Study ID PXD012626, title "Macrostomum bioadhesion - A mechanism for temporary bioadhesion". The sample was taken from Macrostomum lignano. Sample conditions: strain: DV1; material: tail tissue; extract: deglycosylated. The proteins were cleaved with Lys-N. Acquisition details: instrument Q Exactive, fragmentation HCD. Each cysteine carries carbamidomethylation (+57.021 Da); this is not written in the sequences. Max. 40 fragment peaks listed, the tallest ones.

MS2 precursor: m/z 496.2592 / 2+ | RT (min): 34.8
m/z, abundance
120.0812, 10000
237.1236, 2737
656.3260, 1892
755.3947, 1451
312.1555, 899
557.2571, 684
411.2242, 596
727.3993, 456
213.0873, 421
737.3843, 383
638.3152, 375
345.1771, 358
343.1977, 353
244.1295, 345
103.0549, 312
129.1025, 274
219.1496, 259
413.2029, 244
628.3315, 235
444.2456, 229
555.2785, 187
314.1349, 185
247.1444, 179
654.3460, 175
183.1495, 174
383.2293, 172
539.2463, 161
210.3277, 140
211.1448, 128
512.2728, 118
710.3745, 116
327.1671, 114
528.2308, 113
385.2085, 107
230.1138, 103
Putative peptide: KDTPDVVFA
Estimated probability: 99%
Formula: C45H70N10O15
Theoretical neutral mass: 990.5022 Da
Matched intensity: 89%
Measured neutral mass: 990.504 Da
Residues whose order the peaks leave open: K1-D2, P4-D5, F8-A9
Annotation: 237.1236 y2; 244.1295 b2; 345.1771 b3; 557.2571 b5; 656.3260 b6; 755.3947 b7; 327.1671 b3-H2O; 539.2463 b5-H2O; 638.3152 b6-H2O; 737.3843 b7-H2O; 628.3315 a6; 727.3993 a7; 213.0873 internal PD; 219.1496 internal VF-CO; 247.1444 internal VF; 312.1555 internal PDV; 314.1349 internal DTP; 411.2242 internal PDVV; 413.2029 internal TPDV; 120.0812 F immonium